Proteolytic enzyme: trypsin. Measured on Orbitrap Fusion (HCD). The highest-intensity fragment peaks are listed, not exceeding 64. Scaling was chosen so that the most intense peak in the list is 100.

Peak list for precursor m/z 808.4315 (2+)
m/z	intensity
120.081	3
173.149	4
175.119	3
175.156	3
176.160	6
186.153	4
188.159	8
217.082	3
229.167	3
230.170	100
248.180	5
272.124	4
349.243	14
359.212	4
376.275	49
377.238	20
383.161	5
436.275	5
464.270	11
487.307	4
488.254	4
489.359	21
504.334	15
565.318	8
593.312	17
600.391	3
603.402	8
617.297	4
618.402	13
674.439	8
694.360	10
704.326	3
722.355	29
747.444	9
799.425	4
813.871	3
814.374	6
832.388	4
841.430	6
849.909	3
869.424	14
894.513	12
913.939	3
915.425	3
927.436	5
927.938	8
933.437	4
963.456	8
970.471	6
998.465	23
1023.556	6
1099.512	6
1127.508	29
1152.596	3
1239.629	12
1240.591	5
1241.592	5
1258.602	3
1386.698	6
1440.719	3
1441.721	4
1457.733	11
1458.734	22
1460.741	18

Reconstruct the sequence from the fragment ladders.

Taking the precursor at m/z 808.4315 with its charge of 2+, we get a neutral mass of 1614.848 Da.

The y ladder begins at 19.018 (water plus a proton) and is read from the C-terminus:
y1 376.275: +357.257 = K(+229.16)
y2 489.359: +113.084 = L/I
y3 618.402: +129.043 = E
y4 747.444: +129.042 = E
y5 894.513: +147.069 = F
y6 1023.556: +129.043 = E
y7 1152.596: +129.040 = E
y8 1239.629: +87.033 = S
Step from the final y ion to the whole peptide (MH+): 376.23 = F with the terminal +229.16

b ladder (N-terminus first), start = proton (1.007):
b1 377.238: +376.231 = F with the terminal +229.16
b2 464.270: +87.032 = S
b3 593.312: +129.042 = E
b4 722.355: +129.043 = E
b5 869.424: +147.069 = F
b6 998.465: +129.041 = E
b7 1127.508: +129.043 = E
b8 1240.591: +113.083 = L/I
Interval from the last b ion to the full peptide (MH+ less H2O): 357.25 = K(+229.16)

The sequence assigned to this spectrum is [+229.1629]-FSEEFEELK[+229.1629], and its computed mass is 1614.855 Da. Telling L from I takes more than these masses.

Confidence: 99%
Peak assignments:
* 376.28 = y1
* 489.36 = y2
* 618.40 = y3
* 747.44 = y4
* 894.51 = y5
* 1023.56 = y6
* 1152.60 = y7
* 1239.63 = y8
* 377.24 = b1
* 464.27 = b2
* 593.31 = b3
* 722.36 = b4
* 869.42 = b5
* 998.47 = b6
* 1127.51 = b7
* 1240.59 = b8
* 600.39 = y3-H2O
* 349.24 = a1
* 436.28 = a2
* 565.32 = a3
* 694.36 = a4
* 841.43 = a5
* 970.47 = a6
* 1099.51 = a7
* 799.43 = prec-H2O++
* 217.08 = int. SE
* 120.08 = imm. F
* 230.17 = intact tag
* 1241.59 = b8 iso1